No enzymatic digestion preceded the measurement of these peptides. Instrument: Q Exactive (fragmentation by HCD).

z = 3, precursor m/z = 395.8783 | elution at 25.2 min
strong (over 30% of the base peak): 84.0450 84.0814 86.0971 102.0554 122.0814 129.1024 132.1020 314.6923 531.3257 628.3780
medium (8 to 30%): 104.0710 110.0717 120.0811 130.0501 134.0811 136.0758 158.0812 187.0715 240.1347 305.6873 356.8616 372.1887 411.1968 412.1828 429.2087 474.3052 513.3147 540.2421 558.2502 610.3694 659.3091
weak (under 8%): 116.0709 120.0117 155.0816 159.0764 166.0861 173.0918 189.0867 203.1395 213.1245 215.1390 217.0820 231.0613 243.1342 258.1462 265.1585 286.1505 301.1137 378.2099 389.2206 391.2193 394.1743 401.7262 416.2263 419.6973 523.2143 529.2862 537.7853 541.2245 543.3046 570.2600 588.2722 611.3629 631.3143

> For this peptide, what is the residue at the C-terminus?
Residue: valine (V).

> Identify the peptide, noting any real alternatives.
{"KENGEPGTRVV": "99%"}

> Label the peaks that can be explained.
immonium E-H2O (84.0450); immonium K-NH3 (84.0814); immonium E (102.0554); b2-H2O (240.1347); b2 (258.1462); internal ENG (301.1137); y6-H2O++ (305.6873); y6++ (314.6923); b3 (372.1887); b4-H2O (411.1968); b4-NH3 (412.1828); b4 (429.2087); y4 (474.3052); y5-H2O (513.3147); y5 (531.3257); b5-H2O (540.2421); b5-NH3 (541.2245); b5 (558.2502); y6-H2O (610.3694); y6 (628.3780)

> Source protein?
Securin (PTTG1, O95997), residues 9 to 19.

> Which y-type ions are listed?
y4, y5 and y6.

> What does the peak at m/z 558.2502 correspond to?
The ion b5 gives the peak at m/z 558.2502; it corresponds to the first 5 residues (KENGE), charge 1+.